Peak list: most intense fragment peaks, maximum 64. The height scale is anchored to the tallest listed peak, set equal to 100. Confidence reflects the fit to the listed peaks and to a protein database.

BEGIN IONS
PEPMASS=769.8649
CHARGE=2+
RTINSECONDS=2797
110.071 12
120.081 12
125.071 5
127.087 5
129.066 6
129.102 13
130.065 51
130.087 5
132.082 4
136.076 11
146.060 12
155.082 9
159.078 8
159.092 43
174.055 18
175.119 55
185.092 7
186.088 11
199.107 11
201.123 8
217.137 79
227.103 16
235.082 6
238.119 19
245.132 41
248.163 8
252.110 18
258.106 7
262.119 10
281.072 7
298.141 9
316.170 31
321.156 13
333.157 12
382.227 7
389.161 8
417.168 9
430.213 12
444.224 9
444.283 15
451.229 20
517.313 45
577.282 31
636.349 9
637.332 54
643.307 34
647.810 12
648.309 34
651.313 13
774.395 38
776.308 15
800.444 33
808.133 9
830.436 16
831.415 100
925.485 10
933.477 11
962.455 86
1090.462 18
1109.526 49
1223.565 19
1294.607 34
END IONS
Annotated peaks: imm(H) at 110.071 | imm(F) at 120.081 | y1 at 175.119 | internal AN at 186.088 | a2 at 217.137 | b2 at 245.132 | internal NF at 262.119 | b3 at 316.170 | internal ANF at 333.157 | b4 at 430.213 | y3 at 451.229 | b5 at 577.282 | y5 at 637.332 | y11++ at 647.810 | y6 at 774.395 | y7 at 831.415 | y8 at 962.455 | y9 at 1109.526 | y10 at 1223.565 | y11 at 1294.607
Shortlist:
1. MLANFMGHSVFQ[+0.9840]R (0.99)
PTMs: deamidation on Q12
Molecular formula: C68H103N19O18S2
Backbone bonds with an ion: 9 of 12
Protein: Thyrotropin-releasing hormone-degrading ectoenzyme (TRHDE, Q9UKU6)
Position in protein: 581-593
Protein's organism: Homo sapiens
Neutral mass: 1537.715 Da

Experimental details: Taxon: Homo sapiens. Digest: trypsin. The peptide ions were fragmented by HCD.